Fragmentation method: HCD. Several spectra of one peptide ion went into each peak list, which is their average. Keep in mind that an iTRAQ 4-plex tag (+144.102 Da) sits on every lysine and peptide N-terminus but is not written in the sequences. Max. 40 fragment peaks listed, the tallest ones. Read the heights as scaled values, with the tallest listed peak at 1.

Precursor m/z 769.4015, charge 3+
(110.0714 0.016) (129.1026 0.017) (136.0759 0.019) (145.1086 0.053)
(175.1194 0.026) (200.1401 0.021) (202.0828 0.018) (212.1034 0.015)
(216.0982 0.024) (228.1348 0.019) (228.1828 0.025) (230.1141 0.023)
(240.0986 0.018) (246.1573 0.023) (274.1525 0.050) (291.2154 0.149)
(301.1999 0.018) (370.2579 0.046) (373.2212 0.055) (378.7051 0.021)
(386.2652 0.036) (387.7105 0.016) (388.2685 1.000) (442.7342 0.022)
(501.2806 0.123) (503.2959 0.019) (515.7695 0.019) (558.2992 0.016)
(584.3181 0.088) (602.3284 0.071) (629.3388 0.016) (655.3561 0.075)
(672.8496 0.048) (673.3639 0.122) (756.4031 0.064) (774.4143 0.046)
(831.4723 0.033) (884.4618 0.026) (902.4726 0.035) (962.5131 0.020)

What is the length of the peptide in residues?
It has 18 residues.

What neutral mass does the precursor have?
Mass (neutral) 2305.183 Da, computed as (m/z − 1.00728) × 3.

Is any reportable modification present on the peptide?
No.

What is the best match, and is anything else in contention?
EVQTATQQSNLMTNLDPK
Match probability: 99%

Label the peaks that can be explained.
291.2154 [y_1] | 388.2685 [y_2] | 503.2959 [y_3] | 831.4723 [y_6] | 962.5131 [y_7] | 274.1525 [b_1] | 373.2212 [b_2] | 501.2806 [b_3] | 602.3284 [b_4] | 673.3639 [b_5] | 774.4143 [b_6] | 902.4726 [b_7] | 370.2579 [y_2-H2O] | 584.3181 [b_4-H2O] | 655.3561 [b_5-H2O] | 756.4031 [b_6-H2O] | 884.4618 [b_7-H2O] | 246.1573 [a_1] | 200.1401 [internal-VQ-CO] | 202.0828 [internal-SN] | 212.1034 [internal-QT-H2O] | 216.0982 [internal-QS] | 228.1348 [internal-VQ] | 230.1141 [internal-QT] | 145.1086 [whole tag]

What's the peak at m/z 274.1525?
mz=274.1525; ion=b_1; description=the first residue (E), charge 1+

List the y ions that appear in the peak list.
y1, y2, y3, y6 and y7.

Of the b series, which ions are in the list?
b1, b2, b3, b4, b5, b6 and b7.